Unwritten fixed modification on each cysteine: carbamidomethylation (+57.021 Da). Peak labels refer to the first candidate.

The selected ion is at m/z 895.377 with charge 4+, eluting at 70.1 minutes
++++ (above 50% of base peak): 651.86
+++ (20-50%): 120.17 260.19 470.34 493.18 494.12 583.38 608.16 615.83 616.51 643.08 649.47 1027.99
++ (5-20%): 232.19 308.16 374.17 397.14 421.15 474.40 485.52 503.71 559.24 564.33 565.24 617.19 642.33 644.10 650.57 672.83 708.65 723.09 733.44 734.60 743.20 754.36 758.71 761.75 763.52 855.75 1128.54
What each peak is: 120.17: imm. F, 493.18: y4, 608.16: y5, 615.83: b11^2+, 723.09: y6, 855.75: y16^2+, 1128.54: y10
Ranking:
- QTFTGHESDINAICFFPN(deam)GEAICTGSDDASCR, 35%
- Q(deam)TFTGHESDINAICFFPNGEAICTGSDDASCR, 10%
- QTFTGHESDIN(deam)AICFFPNGEAICTGSDDASCR, 5%

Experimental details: Sampled organism(s): Mus musculus. Conditions of this sample: material: retina; genotype: RhoP23H/WT heterozygous; health: retinitis pigmentosa model (autosomal dominant). Enzymatic digestion was performed using trypsin. Instrument: Orbitrap Fusion Lumos; fragmentation: HCD. Fragment masses are of low resolution, good to about 0.5 m/z.